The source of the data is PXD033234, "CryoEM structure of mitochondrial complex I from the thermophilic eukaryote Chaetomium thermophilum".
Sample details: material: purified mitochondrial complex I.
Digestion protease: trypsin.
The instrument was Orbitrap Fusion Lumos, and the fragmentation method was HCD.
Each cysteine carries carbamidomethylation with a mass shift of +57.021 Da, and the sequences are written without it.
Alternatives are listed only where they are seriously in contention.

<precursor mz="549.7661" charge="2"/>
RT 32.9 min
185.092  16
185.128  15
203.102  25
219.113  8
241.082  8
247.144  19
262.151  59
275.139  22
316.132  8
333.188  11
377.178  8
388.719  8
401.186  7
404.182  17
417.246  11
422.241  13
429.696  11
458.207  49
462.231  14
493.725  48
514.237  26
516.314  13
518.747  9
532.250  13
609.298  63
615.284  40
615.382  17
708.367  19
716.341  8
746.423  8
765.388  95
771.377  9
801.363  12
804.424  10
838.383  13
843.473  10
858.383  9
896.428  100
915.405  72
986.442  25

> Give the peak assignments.
333.19 = y3 +SAR, 462.23 = y4 +E, 609.30 = y5 +F, 708.37 = y6 +V, 765.39 = y7 +G, 896.43 = y8 +M, 203.10 = b2 +TT, 185.09 = b2-H2O, 316.13 = b3-H2O

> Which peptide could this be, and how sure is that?
* TTMGVFESAR (confident, 99%)
Apparently also in the isolation window: VKDKDAFPMVVVGNK/3 at m/z 549.64, with 417.25 = y4, 516.31 = y5, 615.38 = y6, 746.42 = y7, 804.42 = b7, 843.47 = y8